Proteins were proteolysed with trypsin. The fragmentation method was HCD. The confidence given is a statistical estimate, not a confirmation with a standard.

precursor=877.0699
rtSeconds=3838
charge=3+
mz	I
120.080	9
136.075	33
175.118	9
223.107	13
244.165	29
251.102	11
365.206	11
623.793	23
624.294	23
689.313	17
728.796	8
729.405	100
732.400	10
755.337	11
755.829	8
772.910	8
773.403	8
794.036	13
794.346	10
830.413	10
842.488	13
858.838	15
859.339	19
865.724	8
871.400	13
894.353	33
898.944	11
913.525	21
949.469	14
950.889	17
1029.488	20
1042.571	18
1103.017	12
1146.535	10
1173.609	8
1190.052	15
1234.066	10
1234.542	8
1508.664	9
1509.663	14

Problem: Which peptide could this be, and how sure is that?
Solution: YSSSFC[+57.0215]THDRNTMEALPAC[+57.0215]LLR
Confidence in the match: 99%

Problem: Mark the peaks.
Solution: 120.080 imm F, 136.075 imm Y, 175.118 y_1, 223.107 a_2, 251.102 b_2, 365.206 y_6(2+), 728.796 b_12(2+), 729.405 y_6, 772.910 y_13(2+), 830.413 y_14(2+), 842.488 y_7, 858.838 b_14(2+), 859.339 b_14(2+) isotope, 894.353 b_15(2+), 898.944 y_15(2+), 913.525 y_8, 949.469 y_16(2+), 950.889 b_16(2+), 1029.488 y_17(2+), 1042.571 y_9, 1103.017 y_18(2+), 1146.535 y_19(2+), 1173.609 y_10, 1190.052 y_20(2+)

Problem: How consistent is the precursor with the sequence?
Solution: From the calculated m/z, 877.0700, an error of -0.2 ppm follows.

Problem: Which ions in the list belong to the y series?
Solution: y1, y6, y7, y8, y9, y10, y13, y14, y15, y16, y17, y18, y19 and y20.